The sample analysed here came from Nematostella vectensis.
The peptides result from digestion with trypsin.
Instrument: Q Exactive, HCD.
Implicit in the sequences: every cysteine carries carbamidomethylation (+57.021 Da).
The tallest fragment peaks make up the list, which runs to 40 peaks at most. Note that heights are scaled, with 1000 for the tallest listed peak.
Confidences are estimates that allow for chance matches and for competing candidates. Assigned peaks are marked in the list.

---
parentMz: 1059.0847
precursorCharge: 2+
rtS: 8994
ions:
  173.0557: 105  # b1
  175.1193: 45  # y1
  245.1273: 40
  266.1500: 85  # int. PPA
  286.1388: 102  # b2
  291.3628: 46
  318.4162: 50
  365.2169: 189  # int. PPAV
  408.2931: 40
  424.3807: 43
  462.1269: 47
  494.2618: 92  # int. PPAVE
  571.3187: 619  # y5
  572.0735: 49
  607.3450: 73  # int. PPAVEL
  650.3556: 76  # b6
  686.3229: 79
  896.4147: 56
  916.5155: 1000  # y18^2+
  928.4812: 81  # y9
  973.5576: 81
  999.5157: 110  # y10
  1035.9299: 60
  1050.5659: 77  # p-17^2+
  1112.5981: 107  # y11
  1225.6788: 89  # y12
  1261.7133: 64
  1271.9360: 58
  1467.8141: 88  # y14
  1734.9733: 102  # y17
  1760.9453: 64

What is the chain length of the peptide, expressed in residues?
20 residues.

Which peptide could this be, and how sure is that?
(carb)-ELPPAVELLLAGGKDPLADR (prob. 90%)